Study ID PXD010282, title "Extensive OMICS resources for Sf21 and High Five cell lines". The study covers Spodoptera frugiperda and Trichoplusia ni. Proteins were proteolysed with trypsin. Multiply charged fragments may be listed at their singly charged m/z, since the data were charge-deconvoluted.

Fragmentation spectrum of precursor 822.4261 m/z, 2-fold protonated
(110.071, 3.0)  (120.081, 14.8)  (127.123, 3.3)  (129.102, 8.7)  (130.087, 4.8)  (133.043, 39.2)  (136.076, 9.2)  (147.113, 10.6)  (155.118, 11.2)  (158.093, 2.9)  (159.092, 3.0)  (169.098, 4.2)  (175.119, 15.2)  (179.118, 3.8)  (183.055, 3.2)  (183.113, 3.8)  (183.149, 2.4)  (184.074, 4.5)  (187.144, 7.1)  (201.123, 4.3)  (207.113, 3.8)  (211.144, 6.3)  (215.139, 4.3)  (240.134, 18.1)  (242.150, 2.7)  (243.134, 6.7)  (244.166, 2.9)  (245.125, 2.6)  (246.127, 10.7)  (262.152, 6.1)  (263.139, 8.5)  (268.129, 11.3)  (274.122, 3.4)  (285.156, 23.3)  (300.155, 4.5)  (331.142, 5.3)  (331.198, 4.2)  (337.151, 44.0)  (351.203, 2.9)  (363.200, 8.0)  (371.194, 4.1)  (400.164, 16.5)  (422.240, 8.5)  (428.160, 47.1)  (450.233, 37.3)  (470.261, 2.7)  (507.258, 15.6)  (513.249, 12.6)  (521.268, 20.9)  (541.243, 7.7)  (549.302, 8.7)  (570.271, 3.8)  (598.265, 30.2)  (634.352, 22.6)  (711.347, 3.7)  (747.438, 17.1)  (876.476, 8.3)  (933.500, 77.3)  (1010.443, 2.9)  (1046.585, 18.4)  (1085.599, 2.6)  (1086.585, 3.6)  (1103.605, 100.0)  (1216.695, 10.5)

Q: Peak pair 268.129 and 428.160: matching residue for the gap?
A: With a residue mass of 160.031, cysteine (C) with carbamidomethylation matches the gap of 160.031.

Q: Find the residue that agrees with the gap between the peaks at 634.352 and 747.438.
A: Taking the difference yields 113.086, in agreement with leucine or isoleucine (L/I), residue mass 113.084.

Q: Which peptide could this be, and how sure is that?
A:
1. [Gln->pyro-Glu]-QGVC[Carbamidomethyl]IGLGEILASTSR [almost certain, 99%]

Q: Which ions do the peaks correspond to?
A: 175.119 [y1] | 262.152 [y2] | 363.200 [y3] | 450.233 [y4] | 521.268 [y5] | 634.352 [y6] | 747.438 [y7] | 876.476 [y8] | 933.500 [y9] | 1046.585 [y10] | 1103.605 [y11] | 1216.695 [y12] | 268.129 [b3] | 428.160 [b4] | 541.243 [b5] | 598.265 [b6] | 711.347 [b7] | 158.093 [y1-NH3] | 245.125 [y2-NH3] | 1085.599 [y11-H2O] | 1086.585 [y11-NH3] | 240.134 [a3] | 400.164 [a4] | 513.249 [a5] | 570.271 [a6] | 215.139 [int(EI-CO)] | 243.134 [int(EI)] | 246.127 [int(C[Carbamidomethyl]I-CO)] | 274.122 [int(C[Carbamidomethyl]I)] | 300.155 [int(LGE)] | 331.142 [int(C[Carbamidomethyl]IG)] | 133.043 [imm(C(cam))]

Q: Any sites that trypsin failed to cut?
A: No, none.

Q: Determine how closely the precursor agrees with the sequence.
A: The m/z calculates to 822.4247, so the error is +1.7 ppm.